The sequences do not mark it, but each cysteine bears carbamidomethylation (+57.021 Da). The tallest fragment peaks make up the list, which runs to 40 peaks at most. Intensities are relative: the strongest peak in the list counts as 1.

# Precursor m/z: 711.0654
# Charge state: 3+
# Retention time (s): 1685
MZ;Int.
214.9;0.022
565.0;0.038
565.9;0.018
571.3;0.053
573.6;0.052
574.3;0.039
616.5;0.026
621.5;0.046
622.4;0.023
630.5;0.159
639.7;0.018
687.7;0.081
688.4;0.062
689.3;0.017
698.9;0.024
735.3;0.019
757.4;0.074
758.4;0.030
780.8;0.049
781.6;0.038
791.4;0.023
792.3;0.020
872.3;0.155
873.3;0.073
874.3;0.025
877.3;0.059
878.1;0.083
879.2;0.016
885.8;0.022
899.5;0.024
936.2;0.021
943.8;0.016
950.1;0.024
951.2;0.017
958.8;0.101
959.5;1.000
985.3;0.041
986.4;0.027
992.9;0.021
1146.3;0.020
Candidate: TLYGDLKGANLLDWPLTLK - 0.99
Formula: C100H159N23O28
Monoisotopic mass: 2130.1725 Da
Matched intensity: 72%
Backbone bonds with an ion: 7 of 18
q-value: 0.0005
From protein: 2-methyl-1,2-propanediol dehydrogenase (mpdB, A0A2P4RMC6)
Observed mass: 2130.174 Da
Fragment annotation:
571.3 → y5
757.4 → y6
872.3 → y7
985.3 → y8
959.5 → y17++
214.9 → b2
573.6 → b11++
630.5 → b12++
687.7 → b13++
780.8 → b14++
885.8 → b16++
992.9 → b18++
950.1 → y17-H2O++
621.5 → b12-H2O++
758.4 → y6 13C
873.3 → y7 13C
986.4 → y8 13C

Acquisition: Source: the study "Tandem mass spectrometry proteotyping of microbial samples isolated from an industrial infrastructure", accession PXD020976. Protein cleavage by trypsin. The experiment used LTQ Orbitrap as its mass spectrometer. Low-resolution MS/MS; allow 0.5 m/z on fragment masses.